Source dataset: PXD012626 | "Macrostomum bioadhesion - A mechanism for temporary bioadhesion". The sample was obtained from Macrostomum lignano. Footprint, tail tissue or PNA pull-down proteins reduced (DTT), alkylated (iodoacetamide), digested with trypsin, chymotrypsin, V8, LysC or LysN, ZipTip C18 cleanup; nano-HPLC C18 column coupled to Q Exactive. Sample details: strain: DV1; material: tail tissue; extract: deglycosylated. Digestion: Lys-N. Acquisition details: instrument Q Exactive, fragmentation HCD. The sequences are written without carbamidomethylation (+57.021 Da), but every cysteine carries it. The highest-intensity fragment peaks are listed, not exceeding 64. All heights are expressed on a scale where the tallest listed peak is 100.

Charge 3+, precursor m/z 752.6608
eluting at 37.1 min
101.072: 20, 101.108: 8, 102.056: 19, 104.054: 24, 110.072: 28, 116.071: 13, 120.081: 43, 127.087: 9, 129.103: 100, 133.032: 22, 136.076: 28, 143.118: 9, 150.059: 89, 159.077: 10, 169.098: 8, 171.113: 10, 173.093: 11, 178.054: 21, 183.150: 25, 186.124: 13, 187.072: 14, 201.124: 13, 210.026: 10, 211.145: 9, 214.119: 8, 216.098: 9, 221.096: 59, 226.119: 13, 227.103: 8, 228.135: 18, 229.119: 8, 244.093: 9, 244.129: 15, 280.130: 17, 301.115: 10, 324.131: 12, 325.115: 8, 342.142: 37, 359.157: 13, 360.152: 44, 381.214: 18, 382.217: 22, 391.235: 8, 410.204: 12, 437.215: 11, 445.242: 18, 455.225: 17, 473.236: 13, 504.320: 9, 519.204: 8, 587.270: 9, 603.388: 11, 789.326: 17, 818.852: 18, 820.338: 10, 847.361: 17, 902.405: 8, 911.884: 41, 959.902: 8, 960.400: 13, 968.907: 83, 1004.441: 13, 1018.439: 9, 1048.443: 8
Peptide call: KDDVESDLACRSEMGENVAM, near certain
Chemical formula: C88H146N26O37S3 | Error: +4.5 ppm | Intensity explained: 39% | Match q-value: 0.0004 | Observed mass: 2254.961 Da
Peak identities:
m/z 150.06: y1+
m/z 221.10: y2+
m/z 244.13: b2+
m/z 359.16: b3+
m/z 587.27: b5+
m/z 789.33: b7+
m/z 902.41: b8+
m/z 818.85: b14++
m/z 847.36: b15++
m/z 911.88: b16++
m/z 968.91: b17++
m/z 1018.44: b18++
m/z 226.12: b2-H2O+
m/z 227.10: b2-NH3+
m/z 959.90: b17-H2O++
m/z 960.40: b17-NH3++
m/z 101.11: a1+
m/z 301.12: GEN internal
m/z 102.06: immonium E
m/z 104.05: immonium M